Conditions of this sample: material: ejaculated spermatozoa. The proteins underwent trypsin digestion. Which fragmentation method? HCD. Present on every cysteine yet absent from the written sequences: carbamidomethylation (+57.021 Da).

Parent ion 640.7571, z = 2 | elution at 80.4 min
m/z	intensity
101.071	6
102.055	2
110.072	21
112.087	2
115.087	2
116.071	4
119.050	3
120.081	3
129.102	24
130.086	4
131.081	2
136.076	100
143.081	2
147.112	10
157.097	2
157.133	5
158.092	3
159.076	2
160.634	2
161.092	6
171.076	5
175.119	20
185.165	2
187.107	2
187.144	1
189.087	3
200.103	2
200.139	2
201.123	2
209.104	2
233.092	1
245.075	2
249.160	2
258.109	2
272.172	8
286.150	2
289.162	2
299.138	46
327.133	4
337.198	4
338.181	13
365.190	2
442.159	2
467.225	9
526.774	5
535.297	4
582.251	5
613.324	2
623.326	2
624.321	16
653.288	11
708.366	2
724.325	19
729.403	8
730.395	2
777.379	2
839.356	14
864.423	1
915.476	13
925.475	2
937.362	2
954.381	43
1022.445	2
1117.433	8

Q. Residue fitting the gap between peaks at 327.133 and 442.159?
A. Measured gap 115.026 versus residue mass 115.027: a match to aspartate (D).

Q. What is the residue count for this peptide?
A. Residues: 10.

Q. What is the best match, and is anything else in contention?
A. YYDDAADEYR 99%

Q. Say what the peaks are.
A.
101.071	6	?
102.055	2	immonium E
110.072	21	?
112.087	2	immonium R-NH3
115.087	2	int. AA-CO
116.071	4	?
119.050	3	?
120.081	3	?
129.102	24	?
130.086	4	?
131.081	2	?
136.076	100	immonium Y
143.081	2	int. AA
147.112	10	?
157.097	2	?
157.133	5	?
158.092	3	y1-NH3
159.076	2	?
160.634	2	?
161.092	6	?
171.076	5	?
175.119	20	y1
185.165	2	?
187.107	2	?
187.144	1	?
189.087	3	?
200.103	2	?
200.139	2	?
201.123	2	?
209.104	2	?
233.092	1	?
245.075	2	int. DE
249.160	2	?
258.109	2	int. DAA
272.172	8	?
286.150	2	?
289.162	2	?
299.138	46	a2
327.133	4	b2
337.198	4	?
338.181	13	y2
365.190	2	?
442.159	2	b3
467.225	9	y3
526.774	5	?
535.297	4	?
582.251	5	y4
613.324	2	?
623.326	2	?
624.321	16	?
653.288	11	y5
708.366	2	?
724.325	19	y6
729.403	8	?
730.395	2	?
777.379	2	?
839.356	14	y7
864.423	1	?
915.476	13	?
925.475	2	?
937.362	2	y8-NH3
954.381	43	y8
1022.445	2	?
1117.433	8	y9

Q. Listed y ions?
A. y1, y2, y3, y4, y5, y6, y7, y8 and y9.

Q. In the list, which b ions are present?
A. b2 and b3.

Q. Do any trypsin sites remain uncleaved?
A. None.